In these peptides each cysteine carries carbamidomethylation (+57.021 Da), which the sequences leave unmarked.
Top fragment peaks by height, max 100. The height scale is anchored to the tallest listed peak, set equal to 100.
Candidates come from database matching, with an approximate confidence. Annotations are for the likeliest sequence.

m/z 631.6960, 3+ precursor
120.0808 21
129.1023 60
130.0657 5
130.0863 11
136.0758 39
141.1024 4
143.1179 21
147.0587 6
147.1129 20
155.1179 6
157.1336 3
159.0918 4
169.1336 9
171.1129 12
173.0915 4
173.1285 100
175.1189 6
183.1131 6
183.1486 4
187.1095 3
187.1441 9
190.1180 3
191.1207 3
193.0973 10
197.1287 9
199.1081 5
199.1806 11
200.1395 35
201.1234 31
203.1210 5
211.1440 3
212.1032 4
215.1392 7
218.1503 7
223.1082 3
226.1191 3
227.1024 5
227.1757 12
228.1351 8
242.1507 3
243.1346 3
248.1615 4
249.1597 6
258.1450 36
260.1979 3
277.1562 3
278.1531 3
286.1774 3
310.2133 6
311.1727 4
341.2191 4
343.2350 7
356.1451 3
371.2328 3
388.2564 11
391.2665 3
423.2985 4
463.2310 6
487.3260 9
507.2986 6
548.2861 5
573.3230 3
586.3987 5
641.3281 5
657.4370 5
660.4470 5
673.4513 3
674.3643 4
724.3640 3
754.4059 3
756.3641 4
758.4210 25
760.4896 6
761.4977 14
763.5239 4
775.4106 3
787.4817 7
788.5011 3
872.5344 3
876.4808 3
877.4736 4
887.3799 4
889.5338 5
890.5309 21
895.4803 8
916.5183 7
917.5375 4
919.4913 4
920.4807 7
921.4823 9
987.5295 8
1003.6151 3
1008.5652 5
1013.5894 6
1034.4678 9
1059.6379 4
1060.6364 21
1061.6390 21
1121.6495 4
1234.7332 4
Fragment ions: 129.1023 is y1-H2O+, 136.0758 is immonium Y, 758.4210 is y7+, 147.1129 is y1+, 130.0863 is y1-NH3+, 193.0973 is a2+, 895.4803 is y8+, 463.2310 is b4+, 548.2861 is y5+, 1008.5652 is y9+, 159.0918 is immonium W, 877.4736 is y8-H2O+, 1121.6495 is y10+, 248.1615 is y2+, 1234.7332 is y11+
Rank 1: GYKNPVLLLHPLGGWTK, confident
Modifications: none | Elemental formula: C91H141N23O21 | Calculated mass: 1892.0672 Da | Error: -0.6 ppm | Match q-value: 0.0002 | Protein: 3'-phosphoadenosine 5'-phosphosulfate synthase 2 (PAPSS2, A0A8V0ZJE4) | Organism: Gallus gallus | Measured neutral mass: 1892.066 Da

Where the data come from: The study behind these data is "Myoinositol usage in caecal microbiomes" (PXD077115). Organism(s): Gallus gallus. Sample details: material: enrichment culture cell pellet from caecal digesta; treatment: 13C-labelled myo-inositol, 1 mM; dose: 1 mM; time: 8 hour incubation; medium: anaerobic minimal medium, 39 °C. Digestion enzyme: trypsin. Recorded with HCD fragmentation (instrument: Q Exactive HF).